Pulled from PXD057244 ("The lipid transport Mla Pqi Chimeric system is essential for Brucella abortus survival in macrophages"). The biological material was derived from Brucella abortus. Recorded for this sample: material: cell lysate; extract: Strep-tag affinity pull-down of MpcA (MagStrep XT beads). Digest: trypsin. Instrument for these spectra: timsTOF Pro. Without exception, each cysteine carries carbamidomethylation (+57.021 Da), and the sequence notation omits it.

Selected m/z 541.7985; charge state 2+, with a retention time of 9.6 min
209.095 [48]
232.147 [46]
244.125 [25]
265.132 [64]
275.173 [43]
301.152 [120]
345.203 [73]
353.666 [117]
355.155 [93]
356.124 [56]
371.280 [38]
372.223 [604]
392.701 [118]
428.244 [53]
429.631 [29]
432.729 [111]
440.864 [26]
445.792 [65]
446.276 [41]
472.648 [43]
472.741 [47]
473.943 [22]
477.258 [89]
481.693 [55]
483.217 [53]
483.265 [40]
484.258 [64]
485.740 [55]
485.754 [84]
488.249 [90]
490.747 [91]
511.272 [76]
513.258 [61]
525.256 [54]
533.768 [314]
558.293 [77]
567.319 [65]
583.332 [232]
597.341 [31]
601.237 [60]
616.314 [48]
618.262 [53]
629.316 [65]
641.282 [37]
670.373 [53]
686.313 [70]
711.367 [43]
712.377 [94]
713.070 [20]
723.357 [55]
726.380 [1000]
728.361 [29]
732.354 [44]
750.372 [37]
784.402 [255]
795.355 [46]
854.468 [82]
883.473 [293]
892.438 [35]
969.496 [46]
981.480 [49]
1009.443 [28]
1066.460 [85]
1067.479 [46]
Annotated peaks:
| m/z | ion |
|---|---|
| 275.173 | y2 +QK |
| 372.223 | y3 +P |
| 558.293 | y5 +AD |
| 629.316 | y6 +A |
| 726.380 | y7 +P |
| 854.468 | y8 +K |
| 969.496 | y9 +D |
| 711.367 | b7 |
Possible sequences:
  IDKPAADPQK [secure, 99%]
Elemental formula: C47H79N13O16; Theoretical neutral mass: 1081.5768 Da; Error: +5.2 ppm; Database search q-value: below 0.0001; Source protein: Translation initiation factor IF-2 (infB, Q57AA0); Observed mass: 1081.582 Da; Residues the ladder does not order: A6-D7, Q9-K10